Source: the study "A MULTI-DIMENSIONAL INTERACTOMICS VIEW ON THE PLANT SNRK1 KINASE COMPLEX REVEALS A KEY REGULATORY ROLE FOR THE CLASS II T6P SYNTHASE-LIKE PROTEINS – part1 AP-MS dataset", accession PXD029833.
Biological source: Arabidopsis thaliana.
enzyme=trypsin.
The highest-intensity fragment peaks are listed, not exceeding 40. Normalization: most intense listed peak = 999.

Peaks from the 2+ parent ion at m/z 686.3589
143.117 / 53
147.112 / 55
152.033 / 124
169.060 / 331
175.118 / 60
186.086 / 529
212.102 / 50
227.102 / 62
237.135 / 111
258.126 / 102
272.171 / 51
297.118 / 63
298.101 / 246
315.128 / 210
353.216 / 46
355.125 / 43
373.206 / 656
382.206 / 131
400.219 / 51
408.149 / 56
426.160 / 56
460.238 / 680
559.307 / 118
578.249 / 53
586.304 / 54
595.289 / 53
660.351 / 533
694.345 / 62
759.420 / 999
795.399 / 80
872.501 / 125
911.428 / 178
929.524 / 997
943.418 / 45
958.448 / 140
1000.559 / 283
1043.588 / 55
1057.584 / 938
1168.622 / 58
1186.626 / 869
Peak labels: y1 +K 147.11 | y3 +PE 373.21 | y4 +S 460.24 | y5 +V 559.31 | y6 +T 660.35 | y7 +V 759.42 | y8 +I 872.50 | y9 +G 929.52 | y10 +A 1000.56 | y11 +G 1057.58 | y12 +E 1186.63 | b2 +GQ 186.09 | b3 +E 315.13 | y12-H2O 1168.62 | b2-NH3 169.06 | b3-H2O 297.12 | b3-NH3 298.10 | b4-NH3 355.13 | b5-NH3 426.16 | b8-H2O 694.35 | b9-H2O 795.40 | internal-PE 227.10
Leading candidate: GQEGAGIVTVSPEK
P(correct): 99%
PTMs: none
Precursor mass error: -0.7 ppm
Matched intensity: 85%
Cleavages seen: 11 of 13
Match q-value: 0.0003